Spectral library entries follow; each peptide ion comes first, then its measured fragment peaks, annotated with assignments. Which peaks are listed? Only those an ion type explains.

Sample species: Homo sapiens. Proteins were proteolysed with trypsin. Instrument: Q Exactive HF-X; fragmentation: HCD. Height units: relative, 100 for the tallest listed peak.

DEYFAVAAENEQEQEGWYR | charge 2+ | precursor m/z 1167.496
175.119(22) y1
219.112(9) int. FA
245.076(37) b2
283.143(10) int. YF-CO
311.138(9) int. YF
338.181(27) y2
382.177(18) int. YFA
408.140(64) b3
524.264(7) y3
555.208(31) b4
581.289(35) y4
598.252(16) a5
608.228(8) b5-H2O
626.247(61) b5
710.318(17) y5
725.315(16) b6
796.348(12) b7
838.374(22) y6
967.441(22) y7
1095.480(20) y8
1224.508(15) y9
1338.566(33) y10
1467.612(39) y11
1521.594(7) y12-NH3
1538.650(70) y12
1592.649(14) y13-NH3
1609.684(100) y13
1708.743(32) y14
1779.790(23) y15
Match probability: 0.99

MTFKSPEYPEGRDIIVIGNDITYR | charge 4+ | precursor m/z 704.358
213.160(23) int. IV
276.171(15) int. FK
338.183(14) y2
439.230(35) y3
552.313(35) y4
595.290(19) b5
667.339(23) y5
769.848(12) b13++
781.391(49) y6
821.381(38) b7
826.388(41) b14++
838.402(100) y7
882.933(55) b15++
915.984(38) y16++
932.467(40) b16++
951.488(37) y8
1050.561(13) y9
Match probability: 0.99

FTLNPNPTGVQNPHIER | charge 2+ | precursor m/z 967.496
175.119(39) y1
184.108(9) int. NP-CO
200.139(11) int. LN-CO
212.103(44) int. NP
221.124(34) a2
228.135(14) int. LN
231.113(16) b2-H2O
249.123(32) b2
304.162(21) y2
313.152(8) int. NPT
329.180(13) int. TLN
344.197(34) b3-H2O
362.208(8) b3
417.248(10) y3
458.237(8) b4-H2O
476.253(21) b4
624.327(51) y11++
651.359(39) y5
670.325(8) b6-NH3
721.370(13) y13-NH3++
729.875(56) y13++
765.400(12) y6
786.898(12) y14++
893.451(27) y7
958.982(21) prec-NH3++
1049.547(23) y9
1150.602(12) y10
1247.646(100) y11
1361.687(14) y12
1458.740(71) y13
Match probability: 0.99